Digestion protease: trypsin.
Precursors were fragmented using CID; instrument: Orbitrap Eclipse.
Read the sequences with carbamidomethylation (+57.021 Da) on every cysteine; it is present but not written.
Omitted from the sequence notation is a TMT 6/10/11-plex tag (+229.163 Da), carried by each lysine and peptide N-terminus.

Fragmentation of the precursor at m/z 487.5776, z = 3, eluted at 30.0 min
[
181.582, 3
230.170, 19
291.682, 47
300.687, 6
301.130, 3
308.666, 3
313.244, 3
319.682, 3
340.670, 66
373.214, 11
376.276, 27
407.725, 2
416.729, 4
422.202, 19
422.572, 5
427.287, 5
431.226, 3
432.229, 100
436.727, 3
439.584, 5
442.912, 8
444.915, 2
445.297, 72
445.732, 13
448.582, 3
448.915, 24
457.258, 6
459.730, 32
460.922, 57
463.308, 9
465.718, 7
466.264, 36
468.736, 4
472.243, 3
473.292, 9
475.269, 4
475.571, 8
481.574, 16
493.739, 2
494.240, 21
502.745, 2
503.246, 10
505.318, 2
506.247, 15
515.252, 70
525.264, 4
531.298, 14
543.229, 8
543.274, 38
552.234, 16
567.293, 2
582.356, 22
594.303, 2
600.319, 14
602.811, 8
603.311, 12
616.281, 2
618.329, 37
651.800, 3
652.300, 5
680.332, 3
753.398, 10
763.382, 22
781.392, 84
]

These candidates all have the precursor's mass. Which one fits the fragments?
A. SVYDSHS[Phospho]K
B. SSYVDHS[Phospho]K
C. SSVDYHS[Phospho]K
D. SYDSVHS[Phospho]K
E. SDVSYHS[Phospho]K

It is E, SDVSYHS[Phospho]K.

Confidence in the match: 99%
Peak annotations: 230.17 cleaved tag; 291.68 y3-H3PO4 2+; 301.13 internal-YH; 340.67 y3 2+; 373.21 y4-H3PO4 2+; 376.28 y1; 416.73 y5-H3PO4 2+; 422.20 y4 2+; 432.23 b2; 445.30 y2-H3PO4; 459.73 b6 2+; 465.72 y5 2+; 466.26 y6-H3PO4 2+; 481.57 precursor-H2O 3+; 494.24 b7-H3PO4 2+; 506.25 y6-H2O 2+; 515.25 y6 2+; 525.26 y2-H2O; 531.30 b3; 543.23 b7 2+; 543.27 y2; 582.36 y3-H3PO4; 600.32 b4-H2O; 618.33 b4; 680.33 y3; 753.40 a5; 763.38 b5-H2O; 781.39 b5